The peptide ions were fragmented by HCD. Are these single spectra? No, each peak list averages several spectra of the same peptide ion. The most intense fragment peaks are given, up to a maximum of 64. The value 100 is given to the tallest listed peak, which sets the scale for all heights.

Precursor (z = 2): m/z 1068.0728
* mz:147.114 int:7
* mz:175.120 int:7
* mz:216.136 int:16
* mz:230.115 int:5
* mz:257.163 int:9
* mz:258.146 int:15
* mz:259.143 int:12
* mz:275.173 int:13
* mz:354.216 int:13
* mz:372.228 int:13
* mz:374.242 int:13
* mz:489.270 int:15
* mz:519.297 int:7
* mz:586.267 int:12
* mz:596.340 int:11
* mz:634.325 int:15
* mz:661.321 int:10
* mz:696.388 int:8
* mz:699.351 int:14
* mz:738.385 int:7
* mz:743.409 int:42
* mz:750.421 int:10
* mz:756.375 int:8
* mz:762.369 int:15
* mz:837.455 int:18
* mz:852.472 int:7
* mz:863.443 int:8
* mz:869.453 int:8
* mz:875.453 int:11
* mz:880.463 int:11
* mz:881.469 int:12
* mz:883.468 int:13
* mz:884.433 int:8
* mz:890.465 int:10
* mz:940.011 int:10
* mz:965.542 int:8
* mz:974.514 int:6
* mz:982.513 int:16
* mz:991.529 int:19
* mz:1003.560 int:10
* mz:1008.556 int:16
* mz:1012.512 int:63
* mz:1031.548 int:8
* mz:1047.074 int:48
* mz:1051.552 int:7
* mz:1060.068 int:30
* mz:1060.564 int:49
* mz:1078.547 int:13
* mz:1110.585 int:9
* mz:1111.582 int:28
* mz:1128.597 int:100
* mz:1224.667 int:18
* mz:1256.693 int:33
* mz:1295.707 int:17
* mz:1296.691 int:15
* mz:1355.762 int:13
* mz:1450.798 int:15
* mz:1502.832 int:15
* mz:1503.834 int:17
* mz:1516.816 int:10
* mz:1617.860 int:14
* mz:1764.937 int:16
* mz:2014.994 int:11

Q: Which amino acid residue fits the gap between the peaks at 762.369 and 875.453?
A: Gap of 113.084 observed, consistent with residue mass 113.084 for leucine or isoleucine (L/I).

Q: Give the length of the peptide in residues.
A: 19 residues in total.

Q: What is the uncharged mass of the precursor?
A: 2134.131 Da; that is (m/z − 1.00728) times 2.

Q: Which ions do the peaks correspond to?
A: y1 +K = 147.114 | y2 +Q = 275.173 | y3 +V = 374.242 | y4 +D = 489.270 | y6 +GD = 661.321 | y7 +T = 762.369 | y8 +I = 875.453 | y9 +V = 974.514 | y10 +G = 1031.548 | y11 +P = 1128.597 | y12 +K = 1256.693 | y13 +V = 1355.762 | y14 +F = 1502.832 | y15 +D = 1617.860 | y16 +F = 1764.937 | y18²⁺ +KI = 1003.560 | b2 +[Acetyl]-SK = 258.146 | b16²⁺ = 881.469 | y2-H2O = 257.163 | y11-H2O = 1110.585 | y14-NH3²⁺ = 743.409 | y14+i = 1503.834

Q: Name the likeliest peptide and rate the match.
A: [Acetyl]-SKIFDFVKPGVITGDDVQK, 0.99